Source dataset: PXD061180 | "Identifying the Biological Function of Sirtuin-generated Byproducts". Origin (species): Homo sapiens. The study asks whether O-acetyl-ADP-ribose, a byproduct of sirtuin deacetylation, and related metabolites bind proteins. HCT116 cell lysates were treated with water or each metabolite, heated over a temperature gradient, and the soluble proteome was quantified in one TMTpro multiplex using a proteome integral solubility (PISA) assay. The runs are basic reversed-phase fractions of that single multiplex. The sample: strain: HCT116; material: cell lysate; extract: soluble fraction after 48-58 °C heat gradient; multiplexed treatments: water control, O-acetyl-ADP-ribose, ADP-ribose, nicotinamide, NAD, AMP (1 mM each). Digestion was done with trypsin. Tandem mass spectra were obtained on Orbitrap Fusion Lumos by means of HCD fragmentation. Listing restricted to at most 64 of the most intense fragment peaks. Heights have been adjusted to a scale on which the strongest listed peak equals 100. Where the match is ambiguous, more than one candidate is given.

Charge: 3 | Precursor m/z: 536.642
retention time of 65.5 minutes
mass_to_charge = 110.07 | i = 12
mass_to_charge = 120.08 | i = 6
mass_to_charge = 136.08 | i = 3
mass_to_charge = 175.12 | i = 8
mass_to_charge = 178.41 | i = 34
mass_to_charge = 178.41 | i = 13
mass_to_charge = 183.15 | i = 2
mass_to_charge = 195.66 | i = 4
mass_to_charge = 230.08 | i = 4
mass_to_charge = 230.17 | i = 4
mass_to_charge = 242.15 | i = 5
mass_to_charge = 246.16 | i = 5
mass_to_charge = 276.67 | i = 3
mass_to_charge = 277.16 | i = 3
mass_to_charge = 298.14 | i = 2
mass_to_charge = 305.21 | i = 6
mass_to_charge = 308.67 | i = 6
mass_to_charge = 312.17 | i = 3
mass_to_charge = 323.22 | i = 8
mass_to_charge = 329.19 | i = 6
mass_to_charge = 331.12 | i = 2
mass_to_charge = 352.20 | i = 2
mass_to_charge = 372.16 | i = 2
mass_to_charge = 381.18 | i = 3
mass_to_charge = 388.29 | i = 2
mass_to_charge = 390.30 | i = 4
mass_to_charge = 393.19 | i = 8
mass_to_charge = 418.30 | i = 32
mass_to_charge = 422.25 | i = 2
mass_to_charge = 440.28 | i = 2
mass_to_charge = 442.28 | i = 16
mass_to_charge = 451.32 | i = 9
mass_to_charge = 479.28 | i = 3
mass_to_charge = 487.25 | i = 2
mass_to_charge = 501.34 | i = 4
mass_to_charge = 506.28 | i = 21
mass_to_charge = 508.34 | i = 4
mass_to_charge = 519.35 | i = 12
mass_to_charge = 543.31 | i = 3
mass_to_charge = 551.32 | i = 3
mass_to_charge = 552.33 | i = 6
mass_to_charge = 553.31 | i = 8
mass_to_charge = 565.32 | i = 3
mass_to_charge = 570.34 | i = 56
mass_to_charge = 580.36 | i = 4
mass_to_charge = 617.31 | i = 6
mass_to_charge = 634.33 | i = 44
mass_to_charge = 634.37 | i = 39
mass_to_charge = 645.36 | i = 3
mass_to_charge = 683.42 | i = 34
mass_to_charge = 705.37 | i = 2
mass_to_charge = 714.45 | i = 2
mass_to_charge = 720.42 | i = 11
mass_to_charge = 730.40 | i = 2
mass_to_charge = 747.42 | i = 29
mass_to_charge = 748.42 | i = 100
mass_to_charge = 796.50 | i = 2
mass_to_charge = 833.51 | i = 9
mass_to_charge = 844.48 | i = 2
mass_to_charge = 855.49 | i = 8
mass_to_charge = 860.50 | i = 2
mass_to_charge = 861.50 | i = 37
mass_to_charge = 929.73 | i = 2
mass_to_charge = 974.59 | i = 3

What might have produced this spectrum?
#1 (+304.21)-ITDNLLQLM(+15.99)AR, confident

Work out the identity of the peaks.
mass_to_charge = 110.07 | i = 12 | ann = n/a
mass_to_charge = 120.08 | i = 6 | ann = n/a
mass_to_charge = 136.08 | i = 3 | ann = n/a
mass_to_charge = 175.12 | i = 8 | ann = y1
mass_to_charge = 178.41 | i = 34 | ann = n/a
mass_to_charge = 178.41 | i = 13 | ann = n/a
mass_to_charge = 183.15 | i = 2 | ann = n/a
mass_to_charge = 195.66 | i = 4 | ann = n/a
mass_to_charge = 230.08 | i = 4 | ann = int. DN
mass_to_charge = 230.17 | i = 4 | ann = n/a
mass_to_charge = 242.15 | i = 5 | ann = int. LQ
mass_to_charge = 246.16 | i = 5 | ann = y2
mass_to_charge = 276.67 | i = 3 | ann = n/a
mass_to_charge = 277.16 | i = 3 | ann = n/a
mass_to_charge = 298.14 | i = 2 | ann = n/a
mass_to_charge = 305.21 | i = 6 | ann = whole tag
mass_to_charge = 308.67 | i = 6 | ann = n/a
mass_to_charge = 312.17 | i = 3 | ann = n/a
mass_to_charge = 323.22 | i = 8 | ann = n/a
mass_to_charge = 329.19 | i = 6 | ann = y3-CH4SO
mass_to_charge = 331.12 | i = 2 | ann = int. TDN
mass_to_charge = 352.20 | i = 2 | ann = n/a
mass_to_charge = 372.16 | i = 2 | ann = n/a
mass_to_charge = 381.18 | i = 3 | ann = n/a
mass_to_charge = 388.29 | i = 2 | ann = n/a
mass_to_charge = 390.30 | i = 4 | ann = a1
mass_to_charge = 393.19 | i = 8 | ann = y3
mass_to_charge = 418.30 | i = 32 | ann = b1
mass_to_charge = 422.25 | i = 2 | ann = n/a
mass_to_charge = 440.28 | i = 2 | ann = n/a
mass_to_charge = 442.28 | i = 16 | ann = y4-CH4SO
mass_to_charge = 451.32 | i = 9 | ann = n/a
mass_to_charge = 479.28 | i = 3 | ann = n/a
mass_to_charge = 487.25 | i = 2 | ann = n/a
mass_to_charge = 501.34 | i = 4 | ann = b2-H2O
mass_to_charge = 506.28 | i = 21 | ann = y4
mass_to_charge = 508.34 | i = 4 | ann = n/a
mass_to_charge = 519.35 | i = 12 | ann = b2
mass_to_charge = 543.31 | i = 3 | ann = n/a
mass_to_charge = 551.32 | i = 3 | ann = n/a
mass_to_charge = 552.33 | i = 6 | ann = n/a
mass_to_charge = 553.31 | i = 8 | ann = n/a
mass_to_charge = 565.32 | i = 3 | ann = n/a
mass_to_charge = 570.34 | i = 56 | ann = y5-CH4SO
mass_to_charge = 580.36 | i = 4 | ann = n/a
mass_to_charge = 617.31 | i = 6 | ann = y5-NH3
mass_to_charge = 634.33 | i = 44 | ann = y5
mass_to_charge = 634.37 | i = 39 | ann = b3
mass_to_charge = 645.36 | i = 3 | ann = n/a
mass_to_charge = 683.42 | i = 34 | ann = y6-CH4SO
mass_to_charge = 705.37 | i = 2 | ann = n/a
mass_to_charge = 714.45 | i = 2 | ann = n/a
mass_to_charge = 720.42 | i = 11 | ann = a4
mass_to_charge = 730.40 | i = 2 | ann = b4-H2O
mass_to_charge = 747.42 | i = 29 | ann = y6
mass_to_charge = 748.42 | i = 100 | ann = b4
mass_to_charge = 796.50 | i = 2 | ann = y7-CH4SO
mass_to_charge = 833.51 | i = 9 | ann = a5
mass_to_charge = 844.48 | i = 2 | ann = b5-NH3
mass_to_charge = 855.49 | i = 8 | ann = n/a
mass_to_charge = 860.50 | i = 2 | ann = y7
mass_to_charge = 861.50 | i = 37 | ann = b5
mass_to_charge = 929.73 | i = 2 | ann = n/a
mass_to_charge = 974.59 | i = 3 | ann = b6

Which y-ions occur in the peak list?
y1, y2, y3, y4, y5, y6 and y7.